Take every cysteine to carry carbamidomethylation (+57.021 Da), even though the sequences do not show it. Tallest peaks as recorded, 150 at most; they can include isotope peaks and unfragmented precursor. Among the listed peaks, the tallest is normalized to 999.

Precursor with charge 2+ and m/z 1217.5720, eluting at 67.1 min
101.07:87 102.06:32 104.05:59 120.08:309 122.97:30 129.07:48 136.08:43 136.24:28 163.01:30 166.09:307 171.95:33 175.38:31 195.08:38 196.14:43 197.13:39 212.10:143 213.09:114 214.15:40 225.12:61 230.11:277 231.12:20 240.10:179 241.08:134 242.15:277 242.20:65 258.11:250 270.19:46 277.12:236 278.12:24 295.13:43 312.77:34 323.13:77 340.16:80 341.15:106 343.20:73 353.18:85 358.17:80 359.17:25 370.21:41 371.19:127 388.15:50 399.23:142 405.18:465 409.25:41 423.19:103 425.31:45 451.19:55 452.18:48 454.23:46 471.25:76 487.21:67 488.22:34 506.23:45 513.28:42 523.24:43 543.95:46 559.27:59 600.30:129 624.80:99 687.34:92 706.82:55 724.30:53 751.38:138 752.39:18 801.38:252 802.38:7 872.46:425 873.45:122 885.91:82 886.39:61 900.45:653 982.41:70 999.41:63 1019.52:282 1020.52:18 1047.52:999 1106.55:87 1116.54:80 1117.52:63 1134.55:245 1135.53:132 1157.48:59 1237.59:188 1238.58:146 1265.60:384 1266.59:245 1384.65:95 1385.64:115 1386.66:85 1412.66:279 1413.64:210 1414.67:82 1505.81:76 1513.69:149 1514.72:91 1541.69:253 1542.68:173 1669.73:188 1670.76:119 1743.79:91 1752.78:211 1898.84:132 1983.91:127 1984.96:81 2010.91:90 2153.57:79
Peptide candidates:
1) RIEGGSSNVFSMFEQTQIQEF [0.99]
PTMs: none
Chemical formula: C106H160N28O36S
Bonds covered: 17 of 20
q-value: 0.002
Order not fixed by the main ion series: R1-I2, Q15-T16
Fragment matches:
ion	m/z
imm Q	101.07
imm E	102.06
imm M	104.05
imm F	120.08
y1+	166.09
int QT-H2O	212.10
int QI-CO	214.15
int QT	230.11
int QT isotope	231.12
int EQ-H2O	240.10
int QI	242.15
a2+	242.20
int EQ	258.11
b2+	270.19
y2-H2O+	277.12
y2-H2O+ isotope	278.12
y2+	295.13
int QTQ-H2O	340.16
int TQI	343.20
int IQE-H2O	353.18
int QTQ	358.17
int QIQ	370.21
int IQE	371.19
b3+	399.23
y3-H2O+	405.18
y3+	423.19
int QTQI	471.25
int EQTQ	487.21
int EQTQ isotope	488.22
int FEQT	506.23
b5+	513.28
b11-NH3++	559.27
b6+	600.30
b7+	687.34
b8+	801.38
b8+ isotope	802.38
a9+	872.46
b16++	885.91
b9+	900.45
a10+	1019.52
a10+ isotope	1020.52
b10+	1047.52
b11-H2O+	1116.54
b11-NH3+	1117.52
b11+	1134.55
a12+	1237.59
b12+	1265.60
b13+	1412.66
b14+	1541.69
b16-H2O+	1752.78
b17+	1898.84

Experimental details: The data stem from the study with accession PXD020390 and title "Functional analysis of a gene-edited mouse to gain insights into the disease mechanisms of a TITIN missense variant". Material from Mus musculus was analysed. Experimental condition: material: heart. The peptides come from proteins digested with trypsin. Data were collected on Q Exactive.